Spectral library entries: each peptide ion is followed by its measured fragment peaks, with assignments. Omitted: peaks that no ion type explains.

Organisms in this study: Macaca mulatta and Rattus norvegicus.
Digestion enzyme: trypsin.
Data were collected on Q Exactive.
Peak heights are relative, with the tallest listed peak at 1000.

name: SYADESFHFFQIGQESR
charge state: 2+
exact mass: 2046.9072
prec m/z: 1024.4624
m/z            intensidade    atribuição
175.12         193            y1
223.11         355            a2
251.10         207            b2
257.14         90             int(FH-CO)
262.15         381            y2
267.15         122            int(FF-CO)
285.13         133            int(FH)
295.14         106            int(FF)
391.19         52             y3
437.16         53             b4
519.25         46             y4
576.27         629            y5
624.81         233            y10²⁺
635.23         47             b6-H2O
653.24         48             b6
689.36         337            y6
806.37         51             y13²⁺
817.42         389            y7
899.41         93             y15²⁺
909.36         168            a8
937.36         283            b8
964.48         887            y8
1015.95        104            precursor-NH3²⁺
1056.44        94             a9
1084.43        252            b9
1111.55        1000           y9
1248.61        836            y10
1359.56        156            b11
1395.68        223            y11
1472.64        58             b12
1482.71        243            y12
Confidence: 0.99

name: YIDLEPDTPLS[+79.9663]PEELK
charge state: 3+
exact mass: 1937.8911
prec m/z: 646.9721
m/z            intensidade    atribuição
136.07         974            Y immonium
147.11         140            y1
183.15         159            int(PL-CO)
201.12         520            int(ID-CO)
211.14         107            int(PL)
213.09         491            int(PD)
217.08         108            int(DT)
227.10         122            int(EP)
229.12         476            int(ID)
249.16         1000           a2
260.20         341            y2
277.15         156            b2
314.13         199            int(PDT)
378.14         135            int(PLS[+79.9663])
392.18         419            b3
496.74         338            y8²⁺
538.25         169            y9-H2O²⁺
615.33         627            y5
634.30         135            b5
684.35         485            y6-H3PO4
782.32         170            y6
797.43         222            y7-H3PO4
894.49         808            y8-H3PO4
Confidence: 0.99